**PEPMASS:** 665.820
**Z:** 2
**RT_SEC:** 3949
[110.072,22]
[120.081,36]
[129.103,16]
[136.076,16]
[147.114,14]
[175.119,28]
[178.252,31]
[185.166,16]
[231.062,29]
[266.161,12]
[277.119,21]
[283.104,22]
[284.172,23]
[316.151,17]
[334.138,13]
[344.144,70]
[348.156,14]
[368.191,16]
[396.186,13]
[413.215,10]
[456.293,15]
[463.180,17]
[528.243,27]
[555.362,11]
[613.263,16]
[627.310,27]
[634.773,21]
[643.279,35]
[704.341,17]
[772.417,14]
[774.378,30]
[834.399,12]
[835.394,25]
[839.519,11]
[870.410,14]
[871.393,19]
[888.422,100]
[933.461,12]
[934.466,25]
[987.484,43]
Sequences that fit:
1. DDLVNFVDEHK	confident, 99%
PTMs: none | Molecular formula: C58H87N15O21 | Calculated mass: 1329.6201 Da | Explained intensity: 56% | Cleavages seen: 9 of 10 | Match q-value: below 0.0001 | Precursor neutral mass: 1329.625 Da | Residues the ladder does not order: none
Peak identities: 147.114 (y1), 284.172 (y2), 413.215 (y3), 528.243 (y4), 627.310 (y5), 774.378 (y6), 888.422 (y7), 987.484 (y8), 231.062 (b2), 344.144 (b3), 129.103 (y1-H2O), 266.161 (y2-H2O), 396.186 (y3-NH3), 870.410 (y7-H2O), 871.393 (y7-NH3), 316.151 (a3), 110.072 (immonium H), 120.081 (immonium F)

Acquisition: Sample source (organism): Moorella thermoacetica ATCC 39073. Sample details: strain: ATCC 39073. Digestion of the proteins employed trypsin. The fragmentation method was HCD, and the measurements were made on Orbitrap Fusion Lumos.